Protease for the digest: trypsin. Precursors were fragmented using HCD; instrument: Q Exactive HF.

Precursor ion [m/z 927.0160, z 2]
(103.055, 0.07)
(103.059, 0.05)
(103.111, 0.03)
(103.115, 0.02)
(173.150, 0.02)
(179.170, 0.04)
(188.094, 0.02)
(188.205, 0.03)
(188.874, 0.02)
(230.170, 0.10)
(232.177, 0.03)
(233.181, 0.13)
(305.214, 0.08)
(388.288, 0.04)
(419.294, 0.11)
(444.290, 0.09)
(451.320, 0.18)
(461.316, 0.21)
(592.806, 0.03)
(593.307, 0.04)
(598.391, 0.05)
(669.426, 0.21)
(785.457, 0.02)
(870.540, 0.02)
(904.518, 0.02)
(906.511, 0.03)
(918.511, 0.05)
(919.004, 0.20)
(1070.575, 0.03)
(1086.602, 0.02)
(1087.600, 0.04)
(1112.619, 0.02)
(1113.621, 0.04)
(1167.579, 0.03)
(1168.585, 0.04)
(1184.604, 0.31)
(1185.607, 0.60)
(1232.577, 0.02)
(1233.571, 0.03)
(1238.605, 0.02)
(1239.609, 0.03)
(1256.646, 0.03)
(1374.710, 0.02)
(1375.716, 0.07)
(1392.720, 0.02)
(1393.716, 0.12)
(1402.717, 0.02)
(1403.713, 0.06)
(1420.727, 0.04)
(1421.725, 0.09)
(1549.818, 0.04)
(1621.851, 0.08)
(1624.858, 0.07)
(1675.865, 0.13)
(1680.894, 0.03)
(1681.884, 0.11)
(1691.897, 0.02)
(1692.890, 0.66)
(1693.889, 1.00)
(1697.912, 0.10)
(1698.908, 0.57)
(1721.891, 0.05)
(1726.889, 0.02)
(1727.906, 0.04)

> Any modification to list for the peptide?
Yes, specifically a TMTpro tag on the N-terminus and a TMTpro tag on K11.

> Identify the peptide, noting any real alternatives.
[+304.2071]-RPGYGAYDAFK[+304.2071]
Certainty: confident
Competing matches: none

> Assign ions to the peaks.
b8 at 1184.604, y3 at 669.426, b1 at 461.316, y1 at 451.320, cleaved tag at 305.214, parent-NH3 2+ at 918.511, y2 at 598.391, b8-NH3 13C at 1168.585, b6 at 906.511, b9-NH3 13C at 1239.609, b8-NH3 at 1167.579, b8 2+ at 592.806, b9-NH3 at 1238.605, y10-H2O at 1374.710, y10 at 1392.720, b10 at 1402.717

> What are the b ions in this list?
b1, b6, b8 and b10.